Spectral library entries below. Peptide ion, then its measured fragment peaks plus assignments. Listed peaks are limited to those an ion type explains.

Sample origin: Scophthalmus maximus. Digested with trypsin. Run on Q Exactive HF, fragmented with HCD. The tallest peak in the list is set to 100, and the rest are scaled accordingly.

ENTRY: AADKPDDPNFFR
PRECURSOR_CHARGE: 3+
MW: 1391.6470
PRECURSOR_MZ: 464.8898
m/z	Abundance	Ion
115.086	97.3	a2
120.081	100.0	imm(F)
143.081	53.8	b2
175.119	51.5	y1
212.104	18.6	PN internal
244.130	36.5	DK internal
322.190	36.6	y2
328.113	20.1	PDD internal
340.679	40.6	y5^2
469.257	65.2	y3
566.278	16.6	y4-17
583.301	70.5	y4
663.326	27.2	y5-17
680.350	81.3	y5
713.305	64.1	b7
795.379	14.9	y6
990.435	22.8	y8-17
1007.461	80.2	y8
//
Confidence in the match: 99%

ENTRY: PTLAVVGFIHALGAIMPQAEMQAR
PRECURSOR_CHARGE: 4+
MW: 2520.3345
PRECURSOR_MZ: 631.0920
m/z	Abundance	Ion
110.071	8.9	imm(H)
120.081	15.1	imm(F)
171.114	9.6	a2
175.119	11.6	y1
198.124	9.9	PQ-28 internal
199.108	10.4	b2
226.119	42.9	PQ internal
294.180	9.7	b3-18
383.229	19.7	b4
457.214	25.5	y8-17^2
465.726	100.0	y8^2
482.299	25.4	b5
505.256	18.9	y4
553.821	19.6	b11^2
581.362	10.2	b6
610.360	8.7	b12^2
634.301	31.7	y5
638.875	47.6	b13^2
665.381	11.4	b14-18^2
674.394	69.8	b14^2
705.333	75.9	y6
730.934	7.2	b15^2
731.436	9.3	b15^2 M+1
816.374	15.4	y7-17
833.390	24.0	y7
930.444	64.4	y8
1347.781	18.0	b14
//
Confidence in the match: 99%